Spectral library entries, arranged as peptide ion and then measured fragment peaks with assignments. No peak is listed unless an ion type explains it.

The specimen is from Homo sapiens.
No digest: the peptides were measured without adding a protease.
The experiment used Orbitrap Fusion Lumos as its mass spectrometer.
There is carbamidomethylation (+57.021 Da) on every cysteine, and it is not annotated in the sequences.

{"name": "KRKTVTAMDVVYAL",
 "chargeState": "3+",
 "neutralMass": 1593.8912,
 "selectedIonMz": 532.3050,
 "mz": [132.102,136.076,203.139,207.113,235.107,366.201,613.417,688.377,785.490,1031.568,1102.640,1112.619,1130.630,1201.707,1229.704,1392.764,1463.802],
 "intensity": [145,200,105,31,40,13,14,13,13,181,83,27,644,106,999,572,307],
 "ann": ["y1","imm. Y","y2","YA-28 internal","YA internal","y3","b5","b12-17(2+)","b7","b9","a10","b10-18","b10","a11","b11","b12","b13"]}
Confidence in the match: 99%